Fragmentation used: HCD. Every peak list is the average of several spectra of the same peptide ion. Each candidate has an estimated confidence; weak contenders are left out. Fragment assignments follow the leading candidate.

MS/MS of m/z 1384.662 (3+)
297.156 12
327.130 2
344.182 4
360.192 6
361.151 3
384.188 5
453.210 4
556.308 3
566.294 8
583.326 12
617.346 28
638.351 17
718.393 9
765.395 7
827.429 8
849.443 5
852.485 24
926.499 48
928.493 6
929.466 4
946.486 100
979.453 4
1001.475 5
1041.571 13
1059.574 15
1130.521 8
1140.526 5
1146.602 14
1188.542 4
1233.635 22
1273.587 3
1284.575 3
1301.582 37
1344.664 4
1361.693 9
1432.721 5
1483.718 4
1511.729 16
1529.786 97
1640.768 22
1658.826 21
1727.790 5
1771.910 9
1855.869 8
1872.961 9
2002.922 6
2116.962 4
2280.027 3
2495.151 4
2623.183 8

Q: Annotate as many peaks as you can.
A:
- 617.346: y5
- 718.393: y6 +T
- 946.486: y8 +PM
- 1059.574: y9 +L
- 1146.602: y10 +S
- 1233.635: y11 +S
- 1361.693: y12 +Q
- 1432.721: y13 +A
- 1529.786: y14 +P
- 765.395: y14^2
- 1658.826: y15 +E
- 1771.910: y16 +L
- 1872.961: y17 +T
- 1001.475: b9
- 1130.521: b10 +E
- 1301.582: b12 +GN
- 1511.729: b14 +PI
- 1640.768: b15 +E
- 1727.790: b16 +S
- 1855.869: b17 +Q
- 2002.922: b18 +F
- 2116.962: b19 +N
- 2280.027: b20 +Y
- 1140.526: b20^2
- 2623.183: b23 +TLE
- 929.466: y8-NH3
- 1344.664: y12-NH3
- 1273.587: a12
- 1483.718: a14
- 297.156: internal PAQ
- 344.182: internal TLE
- 384.188: internal PAQS

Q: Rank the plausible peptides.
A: GDALEMLDREGNPIESQFNYTLEPAQSSLPMTPMTLR
Certainty: near certain

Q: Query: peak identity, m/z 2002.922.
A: m/z: 2002.922 | Ion: b18 | Description: the first 18 residues (GDALEMLDREGNPIESQF), charge 1+

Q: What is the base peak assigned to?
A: What appears at m/z 946.486 is y8, namely the last 8 residues (PMTPMTLR), charge 1+.